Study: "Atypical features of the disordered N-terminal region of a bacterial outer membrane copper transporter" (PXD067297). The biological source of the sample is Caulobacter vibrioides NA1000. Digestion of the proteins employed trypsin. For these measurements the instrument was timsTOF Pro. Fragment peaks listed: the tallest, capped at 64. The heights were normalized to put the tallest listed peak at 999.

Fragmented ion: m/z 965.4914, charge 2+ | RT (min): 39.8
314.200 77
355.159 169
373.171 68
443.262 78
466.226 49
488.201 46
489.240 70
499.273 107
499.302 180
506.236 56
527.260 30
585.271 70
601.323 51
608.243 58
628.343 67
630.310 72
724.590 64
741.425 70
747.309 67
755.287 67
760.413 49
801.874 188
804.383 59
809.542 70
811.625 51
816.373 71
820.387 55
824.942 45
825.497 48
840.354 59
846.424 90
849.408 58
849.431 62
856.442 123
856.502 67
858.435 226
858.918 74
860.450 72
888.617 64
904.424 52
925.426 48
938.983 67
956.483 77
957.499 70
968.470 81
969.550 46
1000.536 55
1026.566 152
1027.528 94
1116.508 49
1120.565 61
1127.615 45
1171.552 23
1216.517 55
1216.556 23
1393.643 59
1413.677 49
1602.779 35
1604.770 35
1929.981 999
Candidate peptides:
1. TLIGSDDTTGLDLEPVQR [0.99]
Mods: none
Calculated mass: 1928.9691 Da
Precursor mass error: -0.4 ppm
Bonds covered: 9 of 17
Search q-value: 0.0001
From protein: GTP cyclohydrolase 1 (folE, Q9AAY3)
Position in protein: 9-26
Organism: Caulobacter vibrioides
Residues the ladder does not order: T1-L2, G4-T8, P15-R18
Marked peaks:
499.302 → y4
628.343 → y5
741.425 → y6
856.442 → y7
969.550 → y8
1026.566 → y9
1127.615 → y10
1602.779 → y15
801.874 → y15 2+
858.435 → y16 2+
904.424 → b9
849.431 → y16-H2O 2+
1171.552 → b12-H2O
1413.677 → b14-H2O
956.483 → parent-H2O 2+
1929.981 → parent
373.171 → internal-IGSD